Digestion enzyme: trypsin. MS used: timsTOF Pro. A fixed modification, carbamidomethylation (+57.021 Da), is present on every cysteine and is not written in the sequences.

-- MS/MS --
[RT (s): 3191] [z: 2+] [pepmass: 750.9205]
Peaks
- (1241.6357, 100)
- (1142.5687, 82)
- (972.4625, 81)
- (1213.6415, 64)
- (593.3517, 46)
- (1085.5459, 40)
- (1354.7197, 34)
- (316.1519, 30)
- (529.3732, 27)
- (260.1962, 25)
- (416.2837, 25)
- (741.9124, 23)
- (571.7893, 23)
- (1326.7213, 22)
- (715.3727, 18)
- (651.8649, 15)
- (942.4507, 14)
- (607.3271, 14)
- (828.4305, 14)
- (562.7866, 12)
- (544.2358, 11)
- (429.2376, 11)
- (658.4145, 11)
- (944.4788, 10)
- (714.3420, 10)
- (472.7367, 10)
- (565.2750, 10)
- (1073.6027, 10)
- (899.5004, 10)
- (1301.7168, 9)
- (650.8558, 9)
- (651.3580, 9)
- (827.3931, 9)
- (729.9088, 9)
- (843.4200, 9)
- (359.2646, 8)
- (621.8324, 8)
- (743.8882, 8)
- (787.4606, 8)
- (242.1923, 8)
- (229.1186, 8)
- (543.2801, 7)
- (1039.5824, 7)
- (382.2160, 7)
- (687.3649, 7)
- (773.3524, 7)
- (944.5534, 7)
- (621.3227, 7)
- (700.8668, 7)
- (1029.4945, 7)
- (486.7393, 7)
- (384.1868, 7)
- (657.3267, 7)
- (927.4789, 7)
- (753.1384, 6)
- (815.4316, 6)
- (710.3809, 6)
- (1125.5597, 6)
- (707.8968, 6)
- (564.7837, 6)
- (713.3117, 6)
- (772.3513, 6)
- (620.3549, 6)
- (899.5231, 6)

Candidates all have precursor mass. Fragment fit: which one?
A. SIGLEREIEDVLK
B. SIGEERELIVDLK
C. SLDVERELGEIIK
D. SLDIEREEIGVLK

Answer: D
Ion matches (b and y): 8 for A, 5 for B, 8 for C and 20 for D.

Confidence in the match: 99%
Explained peaks:
int(LD)	229.1186
y2	260.1962
b3	316.1519
y3	359.2646
y4	416.2837
b4	429.2376
b8^2	486.7393
y5	529.3732
b9^2	543.2801
int(EREE)	544.2358
b10-18^2	562.7866
b10^2	571.7893
y10^2	593.3517
b11^2	621.3227
y11^2	650.8558
y11^2+i	651.3580
y6	658.4145
precursor-18^2	741.9124
y7	787.4606
a7	815.4316
b7	843.4200
b8	972.4625
b9	1085.5459
b10-17	1125.5597
b10	1142.5687
a11	1213.6415
b11	1241.6357
a12	1326.7213
b12	1354.7197